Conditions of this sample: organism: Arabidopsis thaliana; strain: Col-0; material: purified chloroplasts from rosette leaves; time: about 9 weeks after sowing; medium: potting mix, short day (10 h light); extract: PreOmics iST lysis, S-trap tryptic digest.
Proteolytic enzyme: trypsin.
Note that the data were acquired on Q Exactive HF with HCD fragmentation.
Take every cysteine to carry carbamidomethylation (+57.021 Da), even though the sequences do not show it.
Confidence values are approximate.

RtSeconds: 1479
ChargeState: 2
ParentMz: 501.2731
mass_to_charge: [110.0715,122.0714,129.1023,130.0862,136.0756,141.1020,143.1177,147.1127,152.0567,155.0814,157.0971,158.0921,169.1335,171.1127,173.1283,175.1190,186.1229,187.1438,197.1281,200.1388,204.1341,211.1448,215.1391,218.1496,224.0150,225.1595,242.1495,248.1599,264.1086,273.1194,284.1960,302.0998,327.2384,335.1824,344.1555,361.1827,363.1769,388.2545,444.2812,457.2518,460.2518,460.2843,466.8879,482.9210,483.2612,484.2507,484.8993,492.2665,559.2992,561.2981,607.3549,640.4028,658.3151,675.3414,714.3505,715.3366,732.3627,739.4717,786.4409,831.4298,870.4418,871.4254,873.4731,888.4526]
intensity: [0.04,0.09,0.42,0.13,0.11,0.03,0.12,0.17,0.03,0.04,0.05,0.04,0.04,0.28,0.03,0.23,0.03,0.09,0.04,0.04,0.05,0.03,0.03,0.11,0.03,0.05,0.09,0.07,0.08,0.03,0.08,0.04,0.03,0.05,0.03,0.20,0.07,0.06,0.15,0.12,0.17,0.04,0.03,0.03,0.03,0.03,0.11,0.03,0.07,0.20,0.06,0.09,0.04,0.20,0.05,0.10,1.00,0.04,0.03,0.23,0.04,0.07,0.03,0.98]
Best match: IGVGNTVGER
Confidence: 99%
Elemental formula: C41H72N14O15
Calculated monoisotopic mass: 1000.5302 Da
Precursor mass error: +1.5 ppm
Intensity explained: 63%
Bond coverage: 8 of 9
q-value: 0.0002
Precursor neutral mass: 1000.532 Da
Order taken from the database: G8-E9
Fragment annotation: int GV-CO = 129.10; a2 = 143.12; int GV = 157.10; y1-NH3 = 158.09; b2 = 171.11; y1 = 175.12; int GNT = 273.12; y3-NH3 = 344.16; y3 = 361.18; y4 = 460.25; p-H2O²⁺ = 492.27; y5 = 561.30; y6-NH3 = 658.32; y6 = 675.34; y7-H2O = 714.35; y7-NH3 = 715.34; y7 = 732.36; y8 = 831.43; y9-H2O = 870.44; y9-NH3 = 871.43; y9 = 888.45